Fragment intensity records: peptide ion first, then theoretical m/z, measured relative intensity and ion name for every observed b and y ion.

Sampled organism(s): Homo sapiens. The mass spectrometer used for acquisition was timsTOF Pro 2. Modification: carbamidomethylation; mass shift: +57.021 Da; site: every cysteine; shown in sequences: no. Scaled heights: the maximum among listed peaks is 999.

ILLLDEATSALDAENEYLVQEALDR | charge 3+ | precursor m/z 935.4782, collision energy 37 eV
290.146 561 y(2)
403.230 532 y(3)
474.267 438 y(4)
553.796 66 y(9)(2+)
568.370 146 b(5)
603.310 999 y(5)
675.338 656 y(11)(2+)
697.413 387 b(6)
731.368 809 y(6)
768.450 211 b(7)
775.378 211 y(13)(2+)
830.437 649 y(7)
832.892 467 y(14)(2+)
869.498 306 b(8)
943.521 401 y(8)
956.530 255 b(9)
1027.567 518 b(10)
1106.584 663 y(9)
1140.651 372 b(11)
1176.546 693 y(21)(2+)
1235.627 248 y(10)
1255.678 314 b(12)
1349.670 343 y(11)

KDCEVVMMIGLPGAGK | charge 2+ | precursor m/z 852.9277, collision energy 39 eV
275.171 333 y(3)
332.193 913 y(4)
404.160 817 b(3)
429.246 730 y(5)
533.202 634 b(4)
599.351 752 y(7)
632.271 623 b(5)
712.435 999 y(8)
731.339 601 b(6)
843.476 623 y(9)
862.380 548 b(7)
974.516 226 y(10)
993.420 623 b(8)
1073.585 408 y(11)
1106.504 301 b(9)
1163.526 591 b(10)
1172.653 97 y(12)
1276.610 376 b(11)
1301.696 516 y(13)

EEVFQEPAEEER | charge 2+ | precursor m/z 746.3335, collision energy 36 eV
259.092 999 b(2)
358.161 500 b(3)
633.284 639 y(5)
730.337 815 y(6)
762.330 473 b(6)
859.379 430 y(7)
859.383 202 b(7)
987.438 447 y(8)
1233.575 219 y(10)

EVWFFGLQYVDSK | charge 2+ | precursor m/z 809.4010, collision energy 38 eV
229.118 322 b(2)
234.145 438 y(2)
349.172 445 y(3)
415.198 735 b(3)
448.240 438 y(4)
562.266 716 b(4)
611.304 329 y(5)
709.334 612 b(5)
739.362 400 y(6)
766.356 232 b(6)
852.446 361 y(7)
879.440 129 b(7)
909.468 877 y(8)
1007.499 309 b(8)
1056.536 999 y(9)
1203.604 64 y(10)
1389.684 200 y(11)

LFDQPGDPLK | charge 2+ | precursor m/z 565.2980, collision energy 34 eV
357.250 442 y(3)
376.187 490 b(3)
472.277 701 y(4)
529.298 999 y(5)
626.351 893 y(6)
754.409 701 y(7)
869.436 643 y(8)
1016.505 346 y(9)

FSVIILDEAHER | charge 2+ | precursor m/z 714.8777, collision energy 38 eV
334.176 690 b(3)
447.260 380 b(4)
512.258 428 y(4)
641.300 999 y(5)
756.327 701 y(6)
869.411 678 y(7)
982.495 500 y(8)
1095.579 630 y(9)
1194.648 738 y(10)

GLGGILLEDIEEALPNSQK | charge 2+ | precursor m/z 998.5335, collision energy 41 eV
285.156 114 b(4)
362.203 131 y(3)
398.240 211 b(5)
511.324 480 b(6)
573.299 999 y(5)
624.408 362 b(7)
686.383 371 y(6)
753.451 506 b(8)
757.420 291 y(7)
868.477 105 b(9)
886.463 38 y(8)
981.562 257 b(10)
1015.505 194 y(9)
1110.604 110 b(11)
1128.589 118 y(10)
1239.647 38 b(12)
1243.616 253 y(11)
1310.684 156 b(13)
1372.659 257 y(12)
1423.768 215 b(14)
1485.743 278 y(13)
1598.827 38 y(14)

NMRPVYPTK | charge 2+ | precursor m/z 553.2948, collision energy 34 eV
345.213 999 y(3)
402.192 898 b(3)
499.245 557 b(4)
508.277 303 y(4)
598.313 582 b(5)
761.376 493 b(6)
860.499 354 y(7)
959.477 253 b(8)